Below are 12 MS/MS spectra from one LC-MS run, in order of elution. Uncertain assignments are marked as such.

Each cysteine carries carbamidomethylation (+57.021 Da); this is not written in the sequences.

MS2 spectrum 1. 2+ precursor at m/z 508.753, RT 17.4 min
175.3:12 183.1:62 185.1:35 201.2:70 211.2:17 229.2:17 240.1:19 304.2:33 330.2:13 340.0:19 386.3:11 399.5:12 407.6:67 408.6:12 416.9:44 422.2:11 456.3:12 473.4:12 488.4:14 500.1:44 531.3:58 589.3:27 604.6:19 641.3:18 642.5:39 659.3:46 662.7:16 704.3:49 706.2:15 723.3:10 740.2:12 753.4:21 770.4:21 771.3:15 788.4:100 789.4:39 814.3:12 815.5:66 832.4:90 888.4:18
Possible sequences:
1. EVEQNLER, 98%
Theoretical neutral mass: 1015.4934 Da
Matched intensity: 35%
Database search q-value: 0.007
Order not shown by the fragments: E1-V2, N5-L6, E7-R8
Assignments:
175.3 12 unassigned
183.1 62 unassigned
185.1 35 unassigned
201.2 70 a2
211.2 17 b2-H2O
229.2 17 b2
240.1 19 unassigned
304.2 33 y2
330.2 13 a3 or y5++
340.0 19 b3-H2O
386.3 11 unassigned
399.5 12 unassigned
407.6 67 unassigned
408.6 12 unassigned
416.9 44 unassigned
422.2 11 unassigned
456.3 12 unassigned
473.4 12 unassigned
488.4 14 unassigned
500.1 44 unassigned
531.3 58 y4
589.3 27 unassigned
604.6 19 unassigned
641.3 18 y5-H2O
642.5 39 unassigned
659.3 46 y5
662.7 16 unassigned
704.3 49 unassigned
706.2 15 unassigned
723.3 10 unassigned
740.2 12 unassigned
753.4 21 unassigned
770.4 21 unassigned
771.3 15 unassigned
788.4 100 y6
789.4 39 y6 isotope
814.3 12 unassigned
815.5 66 unassigned
832.4 90 unassigned
888.4 18 unassigned

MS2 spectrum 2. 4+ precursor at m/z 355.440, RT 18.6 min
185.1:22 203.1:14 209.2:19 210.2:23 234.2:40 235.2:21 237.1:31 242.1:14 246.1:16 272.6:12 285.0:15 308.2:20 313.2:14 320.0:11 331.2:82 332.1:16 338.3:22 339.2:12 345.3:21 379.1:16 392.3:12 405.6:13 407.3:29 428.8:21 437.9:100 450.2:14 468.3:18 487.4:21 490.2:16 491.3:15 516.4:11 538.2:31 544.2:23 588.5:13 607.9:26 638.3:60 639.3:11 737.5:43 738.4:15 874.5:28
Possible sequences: not identified

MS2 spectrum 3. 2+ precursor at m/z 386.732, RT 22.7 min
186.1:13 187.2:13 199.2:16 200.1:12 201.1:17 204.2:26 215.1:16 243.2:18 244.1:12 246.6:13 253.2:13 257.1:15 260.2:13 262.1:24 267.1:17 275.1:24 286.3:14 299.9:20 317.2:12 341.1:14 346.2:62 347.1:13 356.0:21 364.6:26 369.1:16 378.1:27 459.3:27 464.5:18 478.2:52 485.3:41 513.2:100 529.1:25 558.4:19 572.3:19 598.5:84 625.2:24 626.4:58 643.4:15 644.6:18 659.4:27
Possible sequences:
1. EALIAAGK, 90%
2. EALLQAK, 5%
Another sequence also explains some of the peaks.
Theoretical neutral mass: 771.4491 Da
Matched intensity: 29%
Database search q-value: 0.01
Order not shown by the fragments: none
Assignments (top candidate):
186.1 13 y2-H2O
187.2 13 unassigned
199.2 16 unassigned
200.1 12 unassigned
201.1 17 b2
204.2 26 y2
215.1 16 unassigned
243.2 18 unassigned
244.1 12 unassigned
246.6 13 unassigned
253.2 13 unassigned
257.1 15 y3-H2O
260.2 13 unassigned
262.1 24 unassigned
267.1 17 unassigned
275.1 24 y3
286.3 14 a3
299.9 20 unassigned
317.2 12 unassigned
341.1 14 unassigned
346.2 62 y4
347.1 13 unassigned
356.0 21 unassigned
364.6 26 unassigned
369.1 16 unassigned
378.1 27 unassigned
459.3 27 y5
464.5 18 unassigned
478.2 52 unassigned
485.3 41 unassigned
513.2 100 unassigned
529.1 25 unassigned
558.4 19 unassigned
572.3 19 y6
598.5 84 unassigned
625.2 24 unassigned
626.4 58 b7
643.4 15 y7
644.6 18 unassigned
659.4 27 unassigned

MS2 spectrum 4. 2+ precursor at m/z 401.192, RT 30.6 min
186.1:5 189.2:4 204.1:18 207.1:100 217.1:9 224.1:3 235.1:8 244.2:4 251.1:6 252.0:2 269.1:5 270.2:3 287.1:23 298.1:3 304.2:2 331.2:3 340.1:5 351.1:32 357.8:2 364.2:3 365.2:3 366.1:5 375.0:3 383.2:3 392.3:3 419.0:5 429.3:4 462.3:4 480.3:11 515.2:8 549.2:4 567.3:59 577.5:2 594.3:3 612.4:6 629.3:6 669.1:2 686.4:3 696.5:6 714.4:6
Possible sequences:
1. SFSEFGK, 90%
Theoretical neutral mass: 800.3705 Da
Matched intensity: 67%
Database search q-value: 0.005
Order not shown by the fragments: G6-K7
Assignments:
186.1 5 y2-H2O
189.2 4 unassigned
204.1 18 y2
207.1 100 a2
217.1 9 b2-H2O
224.1 3 unassigned
235.1 8 b2
244.2 4 unassigned
251.1 6 unassigned
252.0 2 unassigned
269.1 5 unassigned
270.2 3 unassigned
287.1 23 unassigned
298.1 3 unassigned
304.2 2 b3-H2O
331.2 3 unassigned
340.1 5 unassigned
351.1 32 y3
357.8 2 unassigned
364.2 3 unassigned
365.2 3 unassigned
366.1 5 unassigned
375.0 3 unassigned
383.2 3 unassigned
392.3 3 unassigned
419.0 5 unassigned
429.3 4 unassigned
462.3 4 y4-H2O
480.3 11 y4
515.2 8 unassigned
549.2 4 y5-H2O
567.3 59 y5
577.5 2 unassigned
594.3 3 unassigned
612.4 6 unassigned
629.3 6 unassigned
669.1 2 unassigned
686.4 3 unassigned
696.5 6 unassigned
714.4 6 y6

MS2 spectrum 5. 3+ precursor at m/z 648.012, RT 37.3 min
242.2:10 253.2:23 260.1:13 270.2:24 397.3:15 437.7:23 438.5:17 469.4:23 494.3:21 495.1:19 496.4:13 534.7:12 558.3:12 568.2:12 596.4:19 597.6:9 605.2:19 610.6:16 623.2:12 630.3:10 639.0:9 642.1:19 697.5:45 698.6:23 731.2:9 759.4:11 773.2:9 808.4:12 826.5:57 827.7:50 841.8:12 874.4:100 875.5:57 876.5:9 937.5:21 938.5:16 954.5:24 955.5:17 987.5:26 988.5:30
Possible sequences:
1. LRPQTYDLQESNVHLK at M+1, 90%
Theoretical neutral mass: 1940.0116 Da
Matched intensity: 66%
Order not shown by the fragments: L1-R2, P3-T5, S11-N12, L15-K16
Assignments:
242.2 10 a2 or y2-H2O
253.2 23 b2-NH3
260.1 13 y2
270.2 24 b2
397.3 15 y3
437.7 23 b7++
438.5 17 unassigned
469.4 23 unassigned
494.3 21 b8++
495.1 19 unassigned
496.4 13 y4
534.7 12 unassigned
558.3 12 b9++ or y14+++
568.2 12 unassigned
596.4 19 b5
597.6 9 b5 isotope
605.2 19 unassigned
610.6 16 unassigned
623.2 12 unassigned
630.3 10 unassigned
639.0 9 unassigned
642.1 19 unassigned
697.5 45 y6
698.6 23 y6 isotope
731.2 9 unassigned
759.4 11 b6
773.2 9 b13++
808.4 12 y7-H2O
826.5 57 y7
827.7 50 unassigned
841.8 12 unassigned
874.4 100 b7
875.5 57 b7 isotope
876.5 9 unassigned
937.5 21 y8-NH3
938.5 16 unassigned
954.5 24 y8
955.5 17 y8 isotope
987.5 26 b8
988.5 30 unassigned

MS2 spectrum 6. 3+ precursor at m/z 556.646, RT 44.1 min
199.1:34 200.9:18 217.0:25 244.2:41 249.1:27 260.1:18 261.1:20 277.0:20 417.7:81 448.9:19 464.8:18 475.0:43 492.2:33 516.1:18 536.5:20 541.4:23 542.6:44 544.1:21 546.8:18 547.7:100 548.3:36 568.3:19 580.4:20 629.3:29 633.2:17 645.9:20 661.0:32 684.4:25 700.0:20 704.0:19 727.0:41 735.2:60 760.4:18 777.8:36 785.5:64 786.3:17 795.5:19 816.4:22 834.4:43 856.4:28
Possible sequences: unidentified

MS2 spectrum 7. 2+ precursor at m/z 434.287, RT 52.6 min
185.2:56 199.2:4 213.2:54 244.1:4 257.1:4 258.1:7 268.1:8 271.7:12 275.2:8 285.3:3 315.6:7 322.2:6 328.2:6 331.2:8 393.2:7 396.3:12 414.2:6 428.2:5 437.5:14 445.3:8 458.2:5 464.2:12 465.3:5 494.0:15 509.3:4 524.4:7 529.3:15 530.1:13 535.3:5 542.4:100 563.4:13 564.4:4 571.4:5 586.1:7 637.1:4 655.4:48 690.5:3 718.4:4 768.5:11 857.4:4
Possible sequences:
1. VLLPGLQK, 90%
Theoretical neutral mass: 866.5589 Da
Matched intensity: 62%
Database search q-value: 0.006
Order not shown by the fragments: G5-L6, Q7-K8
Assignments:
185.2 56 a2
199.2 4 unassigned
213.2 54 b2
244.1 4 unassigned
257.1 4 y2-H2O
258.1 7 y2-NH3
268.1 8 unassigned
271.7 12 y5++
275.2 8 y2
285.3 3 unassigned
315.6 7 unassigned
322.2 6 unassigned
328.2 6 y6++
331.2 8 unassigned
393.2 7 unassigned
396.3 12 unassigned
414.2 6 unassigned
428.2 5 y4-NH3
437.5 14 unassigned
445.3 8 y4
458.2 5 unassigned
464.2 12 unassigned
465.3 5 unassigned
494.0 15 unassigned
509.3 4 unassigned
524.4 7 y5-H2O
529.3 15 unassigned
530.1 13 unassigned
535.3 5 unassigned
542.4 100 y5
563.4 13 unassigned
564.4 4 unassigned
571.4 5 unassigned
586.1 7 unassigned
637.1 4 unassigned
655.4 48 y6
690.5 3 unassigned
718.4 4 unassigned
768.5 11 y7
857.4 4 unassigned

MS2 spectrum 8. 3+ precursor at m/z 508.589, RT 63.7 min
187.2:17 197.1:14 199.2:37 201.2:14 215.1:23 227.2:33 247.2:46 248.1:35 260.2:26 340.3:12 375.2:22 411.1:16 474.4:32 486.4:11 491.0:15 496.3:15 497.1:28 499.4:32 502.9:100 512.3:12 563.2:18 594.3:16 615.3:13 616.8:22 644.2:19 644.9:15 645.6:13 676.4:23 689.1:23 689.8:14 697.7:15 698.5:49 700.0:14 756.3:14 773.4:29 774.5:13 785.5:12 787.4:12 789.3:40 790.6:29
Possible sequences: unidentified

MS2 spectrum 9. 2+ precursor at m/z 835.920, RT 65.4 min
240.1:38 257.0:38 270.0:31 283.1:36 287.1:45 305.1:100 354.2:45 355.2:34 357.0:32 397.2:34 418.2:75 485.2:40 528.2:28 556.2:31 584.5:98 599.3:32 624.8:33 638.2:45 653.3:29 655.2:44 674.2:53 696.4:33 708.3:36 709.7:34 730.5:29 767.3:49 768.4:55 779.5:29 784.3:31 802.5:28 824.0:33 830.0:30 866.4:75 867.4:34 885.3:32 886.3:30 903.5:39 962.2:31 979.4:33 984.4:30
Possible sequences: unknown

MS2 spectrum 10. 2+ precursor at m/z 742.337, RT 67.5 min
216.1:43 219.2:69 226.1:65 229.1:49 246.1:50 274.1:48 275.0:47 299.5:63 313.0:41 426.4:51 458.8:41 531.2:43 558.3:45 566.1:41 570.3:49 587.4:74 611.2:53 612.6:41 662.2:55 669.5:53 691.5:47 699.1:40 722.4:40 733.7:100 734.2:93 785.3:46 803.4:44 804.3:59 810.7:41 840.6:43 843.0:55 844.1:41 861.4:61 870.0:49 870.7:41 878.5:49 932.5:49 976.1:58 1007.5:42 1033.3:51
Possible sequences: none found

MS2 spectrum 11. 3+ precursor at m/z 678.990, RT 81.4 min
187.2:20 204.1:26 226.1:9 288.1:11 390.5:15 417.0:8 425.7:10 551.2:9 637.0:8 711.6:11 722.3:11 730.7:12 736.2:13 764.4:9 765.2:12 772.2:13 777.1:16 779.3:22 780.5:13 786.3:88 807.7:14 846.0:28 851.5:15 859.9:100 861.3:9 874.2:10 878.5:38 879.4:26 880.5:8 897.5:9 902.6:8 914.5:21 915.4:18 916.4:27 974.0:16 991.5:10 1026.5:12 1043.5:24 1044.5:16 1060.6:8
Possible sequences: unassigned

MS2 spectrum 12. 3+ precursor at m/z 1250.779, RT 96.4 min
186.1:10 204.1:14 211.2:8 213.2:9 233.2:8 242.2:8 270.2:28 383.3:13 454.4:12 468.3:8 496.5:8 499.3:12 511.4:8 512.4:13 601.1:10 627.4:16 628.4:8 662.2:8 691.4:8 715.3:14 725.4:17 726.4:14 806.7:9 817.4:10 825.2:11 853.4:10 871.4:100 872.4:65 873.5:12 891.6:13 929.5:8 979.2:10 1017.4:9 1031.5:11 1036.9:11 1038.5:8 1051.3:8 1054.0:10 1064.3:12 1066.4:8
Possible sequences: unknown

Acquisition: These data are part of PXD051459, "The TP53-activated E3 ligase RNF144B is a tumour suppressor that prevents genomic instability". In terms of species, the sample is from Mus musculus. Sample details: material: oncogene-expressing (E1A, HRas G12V) mouse embryonic fibroblasts; genotype: Rnf144b knockdown (shRNA); medium: DMEM with 10% FBS. Digest: trypsin. Instrument and fragmentation method: Orbitrap Eclipse, HCD. Low-resolution MS/MS; allow 0.5 m/z on fragment masses.